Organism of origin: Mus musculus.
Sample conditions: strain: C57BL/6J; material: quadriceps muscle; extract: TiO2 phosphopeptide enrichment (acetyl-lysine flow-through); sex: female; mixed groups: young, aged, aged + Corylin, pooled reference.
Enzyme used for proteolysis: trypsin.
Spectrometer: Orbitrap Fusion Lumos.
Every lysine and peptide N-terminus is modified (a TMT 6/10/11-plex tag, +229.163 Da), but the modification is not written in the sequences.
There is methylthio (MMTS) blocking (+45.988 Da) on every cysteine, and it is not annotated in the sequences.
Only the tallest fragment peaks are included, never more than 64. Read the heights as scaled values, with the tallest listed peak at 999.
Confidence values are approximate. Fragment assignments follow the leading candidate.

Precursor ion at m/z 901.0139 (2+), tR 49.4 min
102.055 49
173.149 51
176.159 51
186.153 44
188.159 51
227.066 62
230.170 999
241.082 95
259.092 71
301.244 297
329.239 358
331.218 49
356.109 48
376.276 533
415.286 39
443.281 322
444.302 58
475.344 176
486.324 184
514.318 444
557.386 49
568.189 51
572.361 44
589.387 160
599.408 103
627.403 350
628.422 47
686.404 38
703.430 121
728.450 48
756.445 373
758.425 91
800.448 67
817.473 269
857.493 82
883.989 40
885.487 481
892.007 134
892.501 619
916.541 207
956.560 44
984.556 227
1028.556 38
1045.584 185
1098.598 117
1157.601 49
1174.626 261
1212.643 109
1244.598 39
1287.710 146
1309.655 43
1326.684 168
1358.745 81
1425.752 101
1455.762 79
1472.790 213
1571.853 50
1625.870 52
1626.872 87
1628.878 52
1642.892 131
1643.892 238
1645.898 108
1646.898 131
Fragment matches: 376.276 is y1, 475.344 is y2, 589.387 is y3, 703.430 is y4, 817.473 is y5, 916.541 is y6, 1045.584 is y7, 1174.626 is y8, 1287.710 is y9, 1358.745 is y10, 1472.790 is y11, 329.239 is b1, 443.281 is b2, 514.318 is b3, 627.403 is b4, 756.445 is b5, 885.487 is b6, 984.556 is b7, 1098.598 is b8, 1212.643 is b9, 1326.684 is b10, 1425.752 is b11, 572.361 is y3-NH3, 686.404 is y4-NH3, 800.448 is y5-NH3, 1028.556 is y7-NH3, 1157.601 is y8-NH3, 1455.762 is y11-NH3, 1309.655 is b10-NH3, 301.244 is a1, 415.286 is a2, 486.324 is a3, 599.408 is a4, 728.450 is a5, 857.493 is a6, 956.560 is a7, 892.007 is prec-H2O++, 892.501 is prec-NH3++, 241.082 is internal EE-H2O, 259.092 is internal EE, 102.055 is imm E, 230.170 is tag ion
Top candidate: VNAIEEVNNNVK (prob. 99%)
Formula: C72[13C]8H135N19[15N]2O25
Theoretical neutral mass: 1800.0147 Da
Error: -0.8 ppm
Intensity explained: 84%
Cleavages seen: 11 of 11
Source protein: ADP-ribosylation factor-binding protein GGA1 (Gga1, Q8R0H9)
Protein's organism: Mus musculus
Measured neutral mass: 1800.013 Da